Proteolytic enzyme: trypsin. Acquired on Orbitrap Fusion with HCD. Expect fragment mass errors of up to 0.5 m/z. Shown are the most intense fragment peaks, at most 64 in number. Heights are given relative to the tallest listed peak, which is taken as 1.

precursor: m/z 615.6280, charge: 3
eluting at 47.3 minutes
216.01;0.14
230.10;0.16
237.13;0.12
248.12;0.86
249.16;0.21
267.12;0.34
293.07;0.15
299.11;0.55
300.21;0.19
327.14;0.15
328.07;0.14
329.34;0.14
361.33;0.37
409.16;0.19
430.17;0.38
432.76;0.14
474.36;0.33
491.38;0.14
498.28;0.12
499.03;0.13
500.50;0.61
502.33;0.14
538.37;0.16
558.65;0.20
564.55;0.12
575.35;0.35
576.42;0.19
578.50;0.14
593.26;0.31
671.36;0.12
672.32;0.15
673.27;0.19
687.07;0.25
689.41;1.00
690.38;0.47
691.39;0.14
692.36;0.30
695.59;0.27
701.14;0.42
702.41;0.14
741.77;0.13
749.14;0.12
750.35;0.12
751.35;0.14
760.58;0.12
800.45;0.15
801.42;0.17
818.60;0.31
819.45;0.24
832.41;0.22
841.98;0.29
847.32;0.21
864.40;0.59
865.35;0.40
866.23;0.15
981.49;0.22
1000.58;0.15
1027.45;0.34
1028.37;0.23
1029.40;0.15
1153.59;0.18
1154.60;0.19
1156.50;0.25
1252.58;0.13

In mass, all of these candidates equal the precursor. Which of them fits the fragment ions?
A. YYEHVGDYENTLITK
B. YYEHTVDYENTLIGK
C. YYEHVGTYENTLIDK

A
b and y ions with a match: 20 for A, 7 for B and 9 for C.

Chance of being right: 99%
Peak labels: [(248.12, "y2"), (361.33, "y3"), (474.36, "y4"), (575.35, "y5"), (689.41, "y6"), (818.60, "y7"), (981.49, "y8"), (491.38, "y8²⁺"), (1153.59, "y10"), (1252.58, "y11"), (695.59, "y12²⁺"), (327.14, "b2"), (593.26, "b4"), (692.36, "b5"), (864.40, "b7"), (432.76, "b7²⁺"), (1027.45, "b8"), (1156.50, "b9"), (800.45, "y7-H2O"), (801.42, "y7-NH3"), (299.11, "a2"), (690.38, "y6+i"), (865.35, "b7+i"), (1028.37, "b8+i")]